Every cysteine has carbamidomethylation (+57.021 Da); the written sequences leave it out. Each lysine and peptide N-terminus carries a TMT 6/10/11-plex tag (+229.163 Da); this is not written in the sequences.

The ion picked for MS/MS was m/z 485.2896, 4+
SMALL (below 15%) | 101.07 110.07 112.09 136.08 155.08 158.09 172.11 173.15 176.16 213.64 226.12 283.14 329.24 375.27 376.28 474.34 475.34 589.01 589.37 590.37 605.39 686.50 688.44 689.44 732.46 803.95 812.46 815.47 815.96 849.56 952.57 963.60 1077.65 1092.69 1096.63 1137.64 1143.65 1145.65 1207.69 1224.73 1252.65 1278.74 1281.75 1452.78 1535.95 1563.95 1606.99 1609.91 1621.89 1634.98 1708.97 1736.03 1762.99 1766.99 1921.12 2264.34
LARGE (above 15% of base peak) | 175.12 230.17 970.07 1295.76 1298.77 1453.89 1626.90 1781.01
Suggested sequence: VKYNNEKAER
ID confidence: high, 90%
Mods: only the fixed ones | Theoretical neutral mass: 1937.1303 Da | Taxon: Homo sapiens | Measured neutral mass: 1937.129 Da
Fragment ions: 175.12 [y1] | 732.46 [y4] | 1252.65 [y8] | 1609.91 [y9] | 329.24 [b1] | 686.50 [b2] | 849.56 [b3] | 963.60 [b4] | 1077.65 [b5] | 1563.95 [b7] | 1634.98 [b8] | 158.09 [y1-17] | 1535.95 [a7] | 1606.99 [a8] | 112.09 [imm(R-17)] | 136.08 [imm(Y)] | 230.17 [cleaved tag]

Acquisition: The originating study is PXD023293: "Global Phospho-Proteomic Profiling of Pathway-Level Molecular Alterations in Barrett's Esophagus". Organism(s): Homo sapiens. Conditions of this sample: material: esophageal biopsy; multiplexed: Barrett's esophagus, paired adjacent normal and non-Barrett's control biopsies. Peptides were generated by digestion with trypsin. What were the spectra measured on? Q Exactive HF-X. Fragments with a clear isotope pattern were recalculated as singly charged ions.